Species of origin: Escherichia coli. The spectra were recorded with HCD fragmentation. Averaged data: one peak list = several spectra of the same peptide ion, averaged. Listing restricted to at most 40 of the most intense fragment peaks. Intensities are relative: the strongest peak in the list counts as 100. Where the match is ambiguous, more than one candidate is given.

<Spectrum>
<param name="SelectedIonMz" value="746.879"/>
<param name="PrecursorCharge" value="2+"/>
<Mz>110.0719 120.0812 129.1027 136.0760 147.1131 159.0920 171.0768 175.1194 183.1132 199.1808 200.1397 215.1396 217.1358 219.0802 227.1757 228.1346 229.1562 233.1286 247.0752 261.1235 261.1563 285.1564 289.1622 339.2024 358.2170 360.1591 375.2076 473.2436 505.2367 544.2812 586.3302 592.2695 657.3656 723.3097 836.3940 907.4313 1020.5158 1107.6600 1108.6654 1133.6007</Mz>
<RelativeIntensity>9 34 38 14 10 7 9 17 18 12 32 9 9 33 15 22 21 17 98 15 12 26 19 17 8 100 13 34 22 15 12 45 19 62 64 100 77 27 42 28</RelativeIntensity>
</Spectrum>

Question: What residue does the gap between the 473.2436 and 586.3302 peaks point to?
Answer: It works out to 113.0866, which fits leucine or isoleucine (L/I) (residue mass 113.0841).

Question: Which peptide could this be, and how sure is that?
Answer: DMLLLALMSSENR [99%]

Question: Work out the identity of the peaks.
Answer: 175.1194 -> y1, 289.1622 -> y2, 505.2367 -> y4, 592.2695 -> y5, 723.3097 -> y6, 836.3940 -> y7, 907.4313 -> y8, 1020.5158 -> y9, 1133.6007 -> y10, 247.0752 -> b2, 360.1591 -> b3, 473.2436 -> b4, 586.3302 -> b5, 657.3656 -> b6, 219.0802 -> a2, 199.1808 -> int(LL-CO), 227.1757 -> int(LL), 358.2170 -> int(MLL)